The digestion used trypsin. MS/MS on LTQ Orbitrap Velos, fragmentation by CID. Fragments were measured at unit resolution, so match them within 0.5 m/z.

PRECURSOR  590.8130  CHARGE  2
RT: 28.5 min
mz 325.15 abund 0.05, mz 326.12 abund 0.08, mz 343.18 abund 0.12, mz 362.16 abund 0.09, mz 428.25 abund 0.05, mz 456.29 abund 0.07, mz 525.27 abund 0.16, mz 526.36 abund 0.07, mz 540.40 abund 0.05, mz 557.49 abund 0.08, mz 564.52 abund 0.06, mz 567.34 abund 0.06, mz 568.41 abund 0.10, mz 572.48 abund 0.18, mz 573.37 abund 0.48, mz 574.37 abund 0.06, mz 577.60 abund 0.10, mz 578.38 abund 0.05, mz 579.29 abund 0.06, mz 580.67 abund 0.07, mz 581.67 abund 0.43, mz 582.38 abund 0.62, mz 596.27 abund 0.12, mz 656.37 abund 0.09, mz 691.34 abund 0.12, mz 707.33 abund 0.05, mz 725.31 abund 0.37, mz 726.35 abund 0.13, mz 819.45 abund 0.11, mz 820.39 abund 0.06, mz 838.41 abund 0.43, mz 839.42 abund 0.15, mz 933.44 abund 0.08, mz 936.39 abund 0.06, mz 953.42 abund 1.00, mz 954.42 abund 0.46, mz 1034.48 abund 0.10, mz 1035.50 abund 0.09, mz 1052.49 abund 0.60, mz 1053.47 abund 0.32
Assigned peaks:
325.15 b(3)-H2O
326.12 b(3)-NH3
343.18 b(3)
362.16 y(3)
428.25 a(4)
456.29 b(4)
525.27 y(4)
526.36 y(4) isotope
567.34 b(5)-H2O
579.29 y(5)-NH3
581.67 prec-H2O++
596.27 y(5)
656.37 b(6)
707.33 y(6)-H2O
725.31 y(6)
726.35 y(6) isotope
819.45 b(7)
838.41 y(7)
839.42 y(7) isotope
933.44 b(8)
936.39 y(8)-NH3
953.42 y(8)
954.42 y(8) isotope
1034.48 b(9)
1052.49 y(9)
1053.47 y(9) isotope
Candidates:
* KVDLEAYNTK, almost certain, 99%
Modifications: none; Monoisotopic mass: 1179.6136 Da; Precursor mass error: -1.8 ppm; Matched intensity: 71%; Order not shown by the fragments: none